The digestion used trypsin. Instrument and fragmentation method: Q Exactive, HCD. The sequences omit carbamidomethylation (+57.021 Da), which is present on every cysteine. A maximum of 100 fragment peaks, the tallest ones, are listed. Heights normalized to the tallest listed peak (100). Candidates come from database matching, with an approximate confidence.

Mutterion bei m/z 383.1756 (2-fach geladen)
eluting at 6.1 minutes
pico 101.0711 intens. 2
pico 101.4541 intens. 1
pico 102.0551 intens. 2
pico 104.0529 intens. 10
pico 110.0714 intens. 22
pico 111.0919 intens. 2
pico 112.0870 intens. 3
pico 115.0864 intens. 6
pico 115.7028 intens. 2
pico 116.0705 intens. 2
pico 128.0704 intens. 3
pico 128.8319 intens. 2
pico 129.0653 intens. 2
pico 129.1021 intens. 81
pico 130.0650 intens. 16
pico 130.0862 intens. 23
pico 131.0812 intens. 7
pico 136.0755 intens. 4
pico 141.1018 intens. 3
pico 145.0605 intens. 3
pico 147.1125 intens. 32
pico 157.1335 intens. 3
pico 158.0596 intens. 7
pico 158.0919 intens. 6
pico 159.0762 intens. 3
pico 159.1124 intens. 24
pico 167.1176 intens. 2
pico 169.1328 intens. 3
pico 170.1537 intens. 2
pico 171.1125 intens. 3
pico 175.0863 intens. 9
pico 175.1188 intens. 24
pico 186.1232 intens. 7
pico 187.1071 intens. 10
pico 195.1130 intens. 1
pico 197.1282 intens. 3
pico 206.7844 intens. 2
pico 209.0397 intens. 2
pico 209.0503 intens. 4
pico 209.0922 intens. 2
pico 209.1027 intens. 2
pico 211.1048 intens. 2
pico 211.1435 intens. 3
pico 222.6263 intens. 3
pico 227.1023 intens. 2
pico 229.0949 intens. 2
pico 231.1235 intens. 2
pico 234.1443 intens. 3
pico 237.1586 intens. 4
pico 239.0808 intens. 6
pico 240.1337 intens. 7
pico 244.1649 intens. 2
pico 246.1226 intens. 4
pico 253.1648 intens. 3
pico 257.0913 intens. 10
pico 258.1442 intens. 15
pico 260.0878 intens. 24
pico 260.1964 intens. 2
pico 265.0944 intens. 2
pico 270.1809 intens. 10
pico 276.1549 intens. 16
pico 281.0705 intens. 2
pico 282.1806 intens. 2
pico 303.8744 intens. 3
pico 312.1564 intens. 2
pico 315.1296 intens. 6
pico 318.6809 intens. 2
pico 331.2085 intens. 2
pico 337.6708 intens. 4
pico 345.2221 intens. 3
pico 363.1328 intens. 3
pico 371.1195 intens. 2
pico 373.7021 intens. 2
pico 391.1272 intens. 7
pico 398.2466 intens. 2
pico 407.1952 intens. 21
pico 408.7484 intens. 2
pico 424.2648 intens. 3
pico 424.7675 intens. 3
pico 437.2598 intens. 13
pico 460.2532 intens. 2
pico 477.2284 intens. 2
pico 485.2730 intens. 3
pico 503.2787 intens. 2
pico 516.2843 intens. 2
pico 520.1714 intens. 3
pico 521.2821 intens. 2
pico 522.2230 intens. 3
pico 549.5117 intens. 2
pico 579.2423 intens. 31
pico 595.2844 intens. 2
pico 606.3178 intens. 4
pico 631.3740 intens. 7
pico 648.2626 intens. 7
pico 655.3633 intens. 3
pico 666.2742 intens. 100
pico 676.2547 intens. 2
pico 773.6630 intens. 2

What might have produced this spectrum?
VSGDMQ[Deamidated]K, probability 0.99

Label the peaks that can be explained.
immonium M (104.0529); y1-H2O (129.1021); y1-NH3 (130.0862); y1 (147.1125); a2 (159.1124); b2 (187.1071); y2-H2O (258.1442); SGD internal (260.0878); y2 (276.1549); SGDM internal (391.1272); y3 (407.1952); y4 (522.2230); y5 (579.2423); y6-H2O (648.2626); y6 (666.2742)